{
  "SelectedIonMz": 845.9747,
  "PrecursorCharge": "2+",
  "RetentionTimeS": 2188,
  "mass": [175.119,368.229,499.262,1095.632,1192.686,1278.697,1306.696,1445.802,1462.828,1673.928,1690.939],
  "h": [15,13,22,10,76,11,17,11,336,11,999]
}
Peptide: IDNRPPC[+57.0215]ILNIPLR
How sure: fairly confident
Cleavages seen: 5 of 13
Observed mass: 1689.935 Da
Cleavage: one end was not made by the enzyme
Annotation: 175.119 is y(1), 368.229 is y(3)-NH3, 499.262 is b(4), 1095.632 is y(9), 1192.686 is y(10), 1278.697 is a(11), 1306.696 is b(11), 1445.802 is y(12)-NH3, 1462.828 is y(12), 1690.939 is parent

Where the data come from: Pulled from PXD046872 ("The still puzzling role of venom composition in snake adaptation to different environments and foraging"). Cleavage enzyme: trypsin. Instrument = Orbitrap Exploris 480.